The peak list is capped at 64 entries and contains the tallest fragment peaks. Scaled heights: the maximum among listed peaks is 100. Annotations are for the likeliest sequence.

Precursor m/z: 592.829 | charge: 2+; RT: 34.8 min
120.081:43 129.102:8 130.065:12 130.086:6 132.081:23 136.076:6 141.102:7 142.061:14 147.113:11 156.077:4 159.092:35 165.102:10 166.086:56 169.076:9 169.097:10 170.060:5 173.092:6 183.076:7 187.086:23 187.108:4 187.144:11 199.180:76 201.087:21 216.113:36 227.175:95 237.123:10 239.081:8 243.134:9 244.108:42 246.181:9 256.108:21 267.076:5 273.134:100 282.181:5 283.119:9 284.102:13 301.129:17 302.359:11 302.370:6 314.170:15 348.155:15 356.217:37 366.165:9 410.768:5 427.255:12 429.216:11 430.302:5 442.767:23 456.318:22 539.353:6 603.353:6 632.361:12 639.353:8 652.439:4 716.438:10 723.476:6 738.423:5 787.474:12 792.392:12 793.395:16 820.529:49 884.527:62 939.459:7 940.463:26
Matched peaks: 147.113: y1; 246.181: y2; 456.318: y4; 603.353: y5; 716.438: y6; 787.474: y7; 884.527: y8; 442.767: y8++; 301.129: b2; 129.102: y1-H2O; 130.086: y1-NH3; 539.353: y5-CH4SO; 652.439: y6-CH4SO; 723.476: y7-CH4SO; 820.529: y8-CH4SO; 410.768: y8-CH4SO++; 283.119: b2-H2O; 284.102: b2-NH3; 273.134: a2; 282.181: int. PAI; 429.216: int. PAIM[+15.9949]; 639.353: int. PAIM[+15.9949]PI; 159.092: imm(W)
Possible identities:
  NWPAIM[+15.9949]PIVK, secure
Modifications: oxidation on M6; Calculated monoisotopic mass: 1183.6424 Da; Protein match: Type 4 apparatus protein DotM (dotM, Q5ZYC7); Cleavage: one end was not made by the enzyme; Residues the ladder does not order: N1-W2, P7-I8

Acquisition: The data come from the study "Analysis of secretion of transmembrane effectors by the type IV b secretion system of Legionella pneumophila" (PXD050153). Derived from Legionella pneumophila. The proteins had been digested by trypsin. Precursors were fragmented using HCD; instrument: Q Exactive.